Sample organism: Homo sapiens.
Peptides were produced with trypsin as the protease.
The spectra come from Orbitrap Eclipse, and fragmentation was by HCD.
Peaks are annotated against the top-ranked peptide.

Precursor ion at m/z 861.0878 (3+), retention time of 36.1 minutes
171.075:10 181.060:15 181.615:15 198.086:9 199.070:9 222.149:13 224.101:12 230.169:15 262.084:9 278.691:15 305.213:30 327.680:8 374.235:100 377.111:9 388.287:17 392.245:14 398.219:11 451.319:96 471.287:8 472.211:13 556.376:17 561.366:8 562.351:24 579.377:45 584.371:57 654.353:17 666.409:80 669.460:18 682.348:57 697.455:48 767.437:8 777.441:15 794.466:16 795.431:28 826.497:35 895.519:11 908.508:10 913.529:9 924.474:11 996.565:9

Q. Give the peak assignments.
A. NM[+15.9949] internal 262.084 | tag ion 305.213 | NM[+15.9949]D internal 377.111 | y(1) 451.319 | b(2)-H3PO4 471.287 | b(1) 472.211 | y(2)-H2O 561.366 | y(2)-NH3 562.351 | y(2) 579.377 | b(3)-H3PO4 584.371 | a(3) 654.353 | y(3) 666.409 | b(3) 682.348 | b(4)-H3PO4 697.455 | a(4) 767.437 | y(4)-NH3 777.441 | y(4) 794.466 | b(4) 795.431 | b(5)-H3PO4 826.497 | y(5) 908.508 | b(6)-H3PO4 913.529 | b(5) 924.474

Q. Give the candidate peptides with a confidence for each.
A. [+304.2071]-S[+79.9663]PLIESTANM[+15.9949]DNNQSQK[+304.2071]
Probability correct: 0.99
Runners-up: -

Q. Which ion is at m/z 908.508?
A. The ion y(5) gives the peak at m/z 908.508; it corresponds to the last 5 residues (NQSQK), charge 1+.

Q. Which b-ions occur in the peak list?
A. b1, b3, b4 and b5.

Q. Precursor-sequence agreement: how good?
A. The deviation from the calculated m/z of 861.0869 is +1.1 ppm.